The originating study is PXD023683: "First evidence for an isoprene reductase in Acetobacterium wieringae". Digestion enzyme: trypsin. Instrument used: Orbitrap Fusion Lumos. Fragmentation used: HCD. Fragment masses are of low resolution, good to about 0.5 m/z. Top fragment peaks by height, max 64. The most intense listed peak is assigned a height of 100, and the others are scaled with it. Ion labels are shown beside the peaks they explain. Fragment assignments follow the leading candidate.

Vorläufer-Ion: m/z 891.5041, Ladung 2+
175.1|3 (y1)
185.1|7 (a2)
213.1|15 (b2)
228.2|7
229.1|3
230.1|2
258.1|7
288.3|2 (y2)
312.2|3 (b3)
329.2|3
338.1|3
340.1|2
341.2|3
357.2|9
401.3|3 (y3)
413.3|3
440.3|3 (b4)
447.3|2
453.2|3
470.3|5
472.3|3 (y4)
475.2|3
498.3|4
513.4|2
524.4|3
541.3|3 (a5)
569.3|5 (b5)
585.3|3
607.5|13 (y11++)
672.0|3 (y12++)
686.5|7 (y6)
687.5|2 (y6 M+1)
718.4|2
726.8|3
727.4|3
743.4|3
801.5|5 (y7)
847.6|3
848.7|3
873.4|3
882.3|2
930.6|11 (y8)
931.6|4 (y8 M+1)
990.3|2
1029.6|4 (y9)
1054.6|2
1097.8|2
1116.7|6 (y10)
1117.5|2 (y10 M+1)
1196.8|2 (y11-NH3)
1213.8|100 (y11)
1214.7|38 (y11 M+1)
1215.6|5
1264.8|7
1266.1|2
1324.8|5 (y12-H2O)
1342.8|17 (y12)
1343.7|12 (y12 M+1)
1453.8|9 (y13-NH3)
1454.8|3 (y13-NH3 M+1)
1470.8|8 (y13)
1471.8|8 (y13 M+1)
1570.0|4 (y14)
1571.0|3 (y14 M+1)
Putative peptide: VLVQEPSVEDTIAILR (very strong)
Modified residues: none; Elemental formula: C79H136N20O26; Calculated mass: 1780.9935 Da; Matched intensity: 74%; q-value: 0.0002; Measured neutral mass: 1780.994 Da; Order not shown by the fragments: V1-L2, T11-I12